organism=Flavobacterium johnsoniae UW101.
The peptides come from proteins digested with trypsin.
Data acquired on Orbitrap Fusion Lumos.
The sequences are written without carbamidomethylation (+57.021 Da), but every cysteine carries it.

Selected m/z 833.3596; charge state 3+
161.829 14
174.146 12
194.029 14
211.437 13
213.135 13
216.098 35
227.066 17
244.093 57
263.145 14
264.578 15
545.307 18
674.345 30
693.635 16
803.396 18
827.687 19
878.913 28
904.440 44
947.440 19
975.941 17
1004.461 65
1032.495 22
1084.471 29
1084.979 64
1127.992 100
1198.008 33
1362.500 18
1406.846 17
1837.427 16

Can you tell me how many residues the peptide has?
Number of residues: 21.

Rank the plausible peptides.
NESCGGHFREEYQTEEGEALR, high

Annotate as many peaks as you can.
ion	m/z
a2	216.098
b2-NH3	227.066
b2	244.093
y5	545.307
y6	674.345
y7	803.396
prec-NH3(3+)	827.687
y14(2+)	878.913
y8	904.440
y15(2+)	947.440
y16(2+)	975.941
y17(2+)	1004.461
y9	1032.495
y18(2+)	1084.471
y18(2+) iso1	1084.979
y19(2+)	1127.992

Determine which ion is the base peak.
m/z 1127.992 is due to y19(2+), that is, the last 19 residues (SCGGHFREEYQTEEGEALR), charge 2+.

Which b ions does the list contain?
b2.